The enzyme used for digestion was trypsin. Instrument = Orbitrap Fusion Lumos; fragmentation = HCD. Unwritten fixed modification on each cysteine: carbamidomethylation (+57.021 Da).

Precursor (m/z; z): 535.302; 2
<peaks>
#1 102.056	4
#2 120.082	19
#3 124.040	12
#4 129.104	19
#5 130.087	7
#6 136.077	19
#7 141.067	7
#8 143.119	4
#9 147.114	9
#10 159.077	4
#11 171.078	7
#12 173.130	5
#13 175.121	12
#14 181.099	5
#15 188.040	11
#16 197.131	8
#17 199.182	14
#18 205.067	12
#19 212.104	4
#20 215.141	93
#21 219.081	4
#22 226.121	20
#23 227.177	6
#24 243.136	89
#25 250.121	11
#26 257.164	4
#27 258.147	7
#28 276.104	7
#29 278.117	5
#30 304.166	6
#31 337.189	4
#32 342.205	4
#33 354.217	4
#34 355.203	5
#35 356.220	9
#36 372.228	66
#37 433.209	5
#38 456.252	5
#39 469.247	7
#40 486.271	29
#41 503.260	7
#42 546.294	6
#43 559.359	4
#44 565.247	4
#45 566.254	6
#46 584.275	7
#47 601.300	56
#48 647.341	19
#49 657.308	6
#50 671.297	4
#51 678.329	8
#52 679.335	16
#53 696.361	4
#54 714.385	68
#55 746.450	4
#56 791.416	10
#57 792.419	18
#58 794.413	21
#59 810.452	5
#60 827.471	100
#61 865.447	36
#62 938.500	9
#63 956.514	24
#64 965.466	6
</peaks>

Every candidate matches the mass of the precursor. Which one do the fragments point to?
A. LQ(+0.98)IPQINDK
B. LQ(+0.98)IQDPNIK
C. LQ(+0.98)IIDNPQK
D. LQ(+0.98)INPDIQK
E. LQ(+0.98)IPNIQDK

The answer is C. Looking at matched b and y ions, we get 6 for A, 7 for B, 9 for C, 6 for D and 6 for E.

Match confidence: 99%
Annotation: [(827.47, "y7+"), (215.14, "a2+"), (243.14, "b2+"), (714.39, "y6+"), (372.23, "y3+"), (601.30, "y5+"), (486.27, "y4+"), (956.51, "y8+"), (226.12, "internal-PQ"), (129.10, "y1-H2O+"), (199.18, "internal-II-CO"), (356.22, "b3+"), (938.50, "y8-H2O+"), (147.11, "y1+"), (584.28, "y5-NH3+"), (469.25, "y4-NH3+"), (258.15, "y2-NH3+"), (130.09, "y1-NH3+"), (227.18, "internal-II"), (456.25, "internal-IIDN"), (355.20, "y3-NH3+"), (354.22, "y3-H2O+"), (257.16, "y2-H2O+"), (212.10, "internal-NP"), (342.21, "internal-IID")]